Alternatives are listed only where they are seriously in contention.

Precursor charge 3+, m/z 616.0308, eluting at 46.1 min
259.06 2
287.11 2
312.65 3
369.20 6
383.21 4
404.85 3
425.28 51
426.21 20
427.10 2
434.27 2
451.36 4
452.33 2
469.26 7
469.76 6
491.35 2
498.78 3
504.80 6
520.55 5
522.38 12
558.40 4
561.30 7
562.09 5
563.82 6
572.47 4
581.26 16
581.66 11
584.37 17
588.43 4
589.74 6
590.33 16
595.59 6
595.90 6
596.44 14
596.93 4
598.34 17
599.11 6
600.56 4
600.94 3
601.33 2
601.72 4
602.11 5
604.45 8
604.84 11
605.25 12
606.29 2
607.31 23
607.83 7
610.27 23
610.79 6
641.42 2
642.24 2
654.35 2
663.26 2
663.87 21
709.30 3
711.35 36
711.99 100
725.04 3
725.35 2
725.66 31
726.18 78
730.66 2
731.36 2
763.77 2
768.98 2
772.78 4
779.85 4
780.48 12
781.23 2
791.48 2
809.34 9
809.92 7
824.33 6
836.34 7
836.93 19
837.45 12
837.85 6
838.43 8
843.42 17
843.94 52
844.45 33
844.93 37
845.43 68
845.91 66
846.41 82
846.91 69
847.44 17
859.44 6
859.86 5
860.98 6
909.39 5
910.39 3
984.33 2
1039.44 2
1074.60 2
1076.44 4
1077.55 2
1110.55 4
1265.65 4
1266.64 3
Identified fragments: y3+ = 425.28 | y3+ isotope = 426.21 | y4-H2O+ = 522.38 | parent-H2O+++ = 610.27 | b8++ = 711.35 | y6+ = 725.66 | b10++ = 836.93
Assignment: [TMTpro]-K[TMTpro]AEAINADHIR
ID confidence: 0.90
Molecular formula: C68[13C]14H138N20[15N]4O23
Monoisotopic mass: 1845.0718 Da
Explained intensity: 15%
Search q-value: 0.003
From protein: Glutamate--tRNA ligase (gltX, A0ABY3WJG5)
Organism: Streptomyces formicae
Neutral mass: 1845.071 Da
Order taken from the database: K1-I5, N6-D8, H9-I10

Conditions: The origin of the sample is Streptomyces formicae. Sample conditions: material: whole-cell biomass; medium: SFM agar; time: 5 days growth. The protease here was trypsin. Peptides were fragmented with CID and the spectra were recorded on Orbitrap Eclipse. Expect fragment mass errors of up to 0.5 m/z.